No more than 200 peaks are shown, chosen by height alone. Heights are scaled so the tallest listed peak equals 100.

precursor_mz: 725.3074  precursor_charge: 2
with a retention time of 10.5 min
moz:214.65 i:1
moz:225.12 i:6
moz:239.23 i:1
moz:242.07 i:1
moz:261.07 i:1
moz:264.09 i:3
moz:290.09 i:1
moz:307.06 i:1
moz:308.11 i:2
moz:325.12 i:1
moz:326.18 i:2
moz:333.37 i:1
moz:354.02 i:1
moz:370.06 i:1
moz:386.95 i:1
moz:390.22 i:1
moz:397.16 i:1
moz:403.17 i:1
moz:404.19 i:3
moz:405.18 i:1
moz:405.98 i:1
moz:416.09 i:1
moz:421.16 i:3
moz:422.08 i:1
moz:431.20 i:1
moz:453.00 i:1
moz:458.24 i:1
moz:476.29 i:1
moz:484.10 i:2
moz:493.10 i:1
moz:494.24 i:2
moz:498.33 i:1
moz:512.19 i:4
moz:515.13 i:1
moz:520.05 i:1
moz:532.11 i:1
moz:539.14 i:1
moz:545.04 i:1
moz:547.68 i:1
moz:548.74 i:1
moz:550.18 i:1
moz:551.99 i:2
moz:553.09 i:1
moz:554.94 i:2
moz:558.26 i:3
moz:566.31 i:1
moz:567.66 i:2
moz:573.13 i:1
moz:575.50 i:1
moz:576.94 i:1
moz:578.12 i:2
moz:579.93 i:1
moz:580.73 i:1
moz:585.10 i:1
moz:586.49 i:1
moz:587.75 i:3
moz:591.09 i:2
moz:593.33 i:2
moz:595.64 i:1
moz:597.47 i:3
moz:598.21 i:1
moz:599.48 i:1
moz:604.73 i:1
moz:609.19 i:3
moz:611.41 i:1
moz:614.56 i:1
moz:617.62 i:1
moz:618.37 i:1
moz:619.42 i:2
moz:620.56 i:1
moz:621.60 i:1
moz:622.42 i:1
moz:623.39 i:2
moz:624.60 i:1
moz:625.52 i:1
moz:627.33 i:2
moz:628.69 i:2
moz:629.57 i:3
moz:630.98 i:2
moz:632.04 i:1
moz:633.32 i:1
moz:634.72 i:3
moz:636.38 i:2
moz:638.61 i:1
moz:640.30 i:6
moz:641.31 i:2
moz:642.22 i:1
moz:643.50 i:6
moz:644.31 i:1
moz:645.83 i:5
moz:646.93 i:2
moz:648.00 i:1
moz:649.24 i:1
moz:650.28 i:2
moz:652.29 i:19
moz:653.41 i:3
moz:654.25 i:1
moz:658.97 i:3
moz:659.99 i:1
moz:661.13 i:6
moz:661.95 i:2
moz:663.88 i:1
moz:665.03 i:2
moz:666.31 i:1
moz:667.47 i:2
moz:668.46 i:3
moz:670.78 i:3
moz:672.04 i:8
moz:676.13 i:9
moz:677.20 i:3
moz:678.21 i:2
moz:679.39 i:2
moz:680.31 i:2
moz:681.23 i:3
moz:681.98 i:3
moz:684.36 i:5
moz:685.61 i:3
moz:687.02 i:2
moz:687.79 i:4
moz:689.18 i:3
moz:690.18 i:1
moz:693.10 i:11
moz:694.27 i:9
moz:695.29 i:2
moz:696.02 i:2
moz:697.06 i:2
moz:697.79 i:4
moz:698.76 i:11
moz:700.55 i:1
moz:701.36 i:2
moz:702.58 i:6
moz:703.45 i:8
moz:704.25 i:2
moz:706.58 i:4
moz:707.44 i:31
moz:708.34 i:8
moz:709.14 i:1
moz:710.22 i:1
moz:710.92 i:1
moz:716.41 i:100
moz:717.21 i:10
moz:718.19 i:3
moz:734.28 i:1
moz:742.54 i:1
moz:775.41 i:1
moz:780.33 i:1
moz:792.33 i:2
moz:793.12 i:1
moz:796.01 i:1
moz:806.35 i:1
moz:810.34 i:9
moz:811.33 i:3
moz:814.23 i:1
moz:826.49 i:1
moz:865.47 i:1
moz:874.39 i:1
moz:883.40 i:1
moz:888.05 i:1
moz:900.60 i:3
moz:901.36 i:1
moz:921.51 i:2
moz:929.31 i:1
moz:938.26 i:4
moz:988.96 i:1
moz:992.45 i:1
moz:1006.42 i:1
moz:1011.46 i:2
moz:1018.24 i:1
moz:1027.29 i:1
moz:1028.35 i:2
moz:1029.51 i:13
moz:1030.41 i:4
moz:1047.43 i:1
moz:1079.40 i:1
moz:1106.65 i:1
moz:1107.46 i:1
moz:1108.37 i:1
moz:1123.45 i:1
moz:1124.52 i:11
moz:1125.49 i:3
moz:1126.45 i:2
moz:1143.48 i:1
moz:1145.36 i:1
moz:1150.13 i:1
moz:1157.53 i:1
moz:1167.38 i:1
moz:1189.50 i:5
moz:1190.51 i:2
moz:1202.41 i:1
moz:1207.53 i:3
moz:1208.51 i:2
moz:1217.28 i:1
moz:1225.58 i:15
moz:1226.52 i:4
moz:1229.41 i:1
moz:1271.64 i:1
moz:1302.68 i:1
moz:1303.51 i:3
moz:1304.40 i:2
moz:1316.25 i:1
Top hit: SHTGEKPYEC[+57.0215]NQ, high
Calculated mass: 1448.5990 Da
Mass error: +0.8 ppm
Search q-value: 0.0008
Observed mass: 1448.600 Da
Specificity: one end was not made by the enzyme
Order taken from the database: S1-H2, G4-E5, P7-Y8
Assignments:
ion	m/z
b2	225.12
b3-H2O	308.11
b3	326.18
y3-NH3	404.19
y3-NH3 iso1	405.18
y3	421.16
y3 iso1	422.08
b5	512.19
b6	640.30
b6 iso1	641.31
b11++	652.29
precursor-H2O++	716.41
y6	810.34
y6 iso1	811.33
b8	900.60
b9-H2O	1011.46
b9	1029.51
b9 iso1	1030.41
y9	1124.52
y9 iso1	1125.49
b10	1189.50
b10 iso1	1190.51
y10-H2O	1207.53
y10-H2O iso1	1208.51
y10	1225.58
y10 iso1	1226.52
b11	1303.51
b11 iso1	1304.40

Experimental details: Conditions of this sample: run type: standard; material: synthetic tryptic peptide pool. Instrument: Orbitrap Fusion ETD, CID. The fragment scans are low resolution (about ±0.5 m/z). Sample: chemically synthesised peptides.